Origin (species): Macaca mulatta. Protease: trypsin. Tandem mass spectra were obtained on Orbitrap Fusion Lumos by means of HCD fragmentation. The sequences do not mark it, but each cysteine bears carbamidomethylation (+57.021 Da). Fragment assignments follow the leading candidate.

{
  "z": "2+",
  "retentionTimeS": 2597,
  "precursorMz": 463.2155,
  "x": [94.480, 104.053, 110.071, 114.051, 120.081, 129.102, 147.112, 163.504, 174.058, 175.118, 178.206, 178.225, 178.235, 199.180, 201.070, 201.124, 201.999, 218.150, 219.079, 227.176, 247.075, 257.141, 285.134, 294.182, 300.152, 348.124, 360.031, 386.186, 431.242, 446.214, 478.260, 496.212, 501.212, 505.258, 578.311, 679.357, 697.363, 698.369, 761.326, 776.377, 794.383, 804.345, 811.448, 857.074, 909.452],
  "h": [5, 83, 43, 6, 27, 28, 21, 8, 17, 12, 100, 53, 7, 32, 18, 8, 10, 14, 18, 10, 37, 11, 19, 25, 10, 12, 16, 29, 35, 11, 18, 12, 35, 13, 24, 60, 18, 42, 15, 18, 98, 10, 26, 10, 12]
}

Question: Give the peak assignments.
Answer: 104.053 is M immonium, 110.071 is H immonium, 120.081 is F immonium, 129.102 is y1-H2O, 147.112 is y1, 219.079 is a2, 247.075 is b2, 257.141 is internal FH-CO, 285.134 is internal FH, 294.182 is y2, 348.124 is b3, 386.186 is internal TFH, 431.242 is y3, 501.212 is internal DTFH, 578.311 is y4, 679.357 is y5, 776.377 is y6-H2O, 794.383 is y6

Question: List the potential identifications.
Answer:
1. MDTFHFK, probability 99%

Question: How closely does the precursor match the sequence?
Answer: The deviation from the calculated m/z of 463.2155 is +0.1 ppm.